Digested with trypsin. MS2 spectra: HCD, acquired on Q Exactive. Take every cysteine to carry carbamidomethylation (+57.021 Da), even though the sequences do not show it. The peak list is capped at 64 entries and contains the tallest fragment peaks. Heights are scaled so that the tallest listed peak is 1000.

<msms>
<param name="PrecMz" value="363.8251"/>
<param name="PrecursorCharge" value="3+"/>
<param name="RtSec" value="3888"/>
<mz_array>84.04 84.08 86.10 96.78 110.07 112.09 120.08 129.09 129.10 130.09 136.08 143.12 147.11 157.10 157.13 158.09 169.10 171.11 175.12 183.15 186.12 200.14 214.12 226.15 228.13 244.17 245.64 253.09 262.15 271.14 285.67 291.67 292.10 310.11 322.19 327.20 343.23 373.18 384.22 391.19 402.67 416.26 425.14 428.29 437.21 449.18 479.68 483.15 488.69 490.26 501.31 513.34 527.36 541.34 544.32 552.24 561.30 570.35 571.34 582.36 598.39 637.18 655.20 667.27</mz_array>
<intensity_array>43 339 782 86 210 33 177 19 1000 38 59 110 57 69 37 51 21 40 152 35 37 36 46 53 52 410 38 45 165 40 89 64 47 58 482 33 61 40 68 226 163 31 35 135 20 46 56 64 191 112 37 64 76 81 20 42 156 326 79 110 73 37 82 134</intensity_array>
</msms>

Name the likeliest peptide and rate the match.
LGDHDDDFR
Certainty: 99%
Could also be: -

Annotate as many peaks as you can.
86.10	L/I immonium
110.07	H immonium
112.09	R-NH3 immonium
120.08	F immonium
143.12	a2
158.09	y1-NH3
171.11	b2
175.12	y1
310.11	internal GDH
322.19	y2
402.67	y6 2+
425.14	internal GDHD
437.21	y3
449.18	b8-H2O 2+
479.68	y8-H2O 2+
483.15	internal DHDD
488.69	y8 2+
552.24	y4
667.27	y5

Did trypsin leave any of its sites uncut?
None present.